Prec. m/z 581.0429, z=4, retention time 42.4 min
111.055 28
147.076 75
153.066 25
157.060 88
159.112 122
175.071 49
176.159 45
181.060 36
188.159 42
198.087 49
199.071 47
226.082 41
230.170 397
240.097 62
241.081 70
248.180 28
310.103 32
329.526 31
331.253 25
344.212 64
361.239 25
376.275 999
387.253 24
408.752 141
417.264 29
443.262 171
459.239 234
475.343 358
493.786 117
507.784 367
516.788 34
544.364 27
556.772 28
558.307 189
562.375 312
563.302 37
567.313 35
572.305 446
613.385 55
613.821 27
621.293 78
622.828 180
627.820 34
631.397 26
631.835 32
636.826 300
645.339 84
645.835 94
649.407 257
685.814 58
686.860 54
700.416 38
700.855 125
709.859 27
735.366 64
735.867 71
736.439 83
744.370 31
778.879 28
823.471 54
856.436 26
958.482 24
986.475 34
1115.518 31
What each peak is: 147.08 (int SS-CO) | 157.06 (int SS-H2O) | 175.07 (int SS) | 230.17 (tag ion) | 344.21 (b1) | 376.28 (y1) | 408.75 (b3 2+) | 443.26 (b4-H3PO4 2+) | 459.24 (b2) | 475.34 (y2) | 507.78 (b5-H3PO4 2+) | 544.36 (y3-H2O) | 556.77 (b5 2+) | 562.38 (y3) | 572.31 (b6-H3PO4 2+) | 621.29 (b6 2+) | 631.40 (y4-H2O) | 636.83 (b7-H3PO4 2+) | 649.41 (y4) | 685.81 (b7 2+) | 700.86 (b8-H3PO4 2+) | 736.44 (y5) | 744.37 (b9-H3PO4 2+) | 823.47 (y6)
Suggested sequence: (tmt)-NDK(tmt)S(ph)EEEQSSSSVK(tmt)
Certainty: 99%
Modified residues: a TMT 6/10/11-plex tag on the N-terminus, a TMT 6/10/11-plex tag on K3, phosphorylation on S4 and a TMT 6/10/11-plex tag on K14
Mass error: +0.9 ppm
Matched intensity: 70%
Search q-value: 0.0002
From protein: Heterogeneous nuclear ribonucleoproteins C1/C2 (HNRNPC, P07910)
Measured neutral mass: 2320.142 Da
Order taken from the database: S4-E5

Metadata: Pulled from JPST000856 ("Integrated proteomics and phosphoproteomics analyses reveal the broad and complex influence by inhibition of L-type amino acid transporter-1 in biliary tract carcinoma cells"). Species sampled: Homo sapiens. The sample: strain: KKU-100; material: biliary tract cancer cells; extract: IMAC phosphopeptide enrichment. Proteolytic enzyme: trypsin. Source instrument: Q Exactive.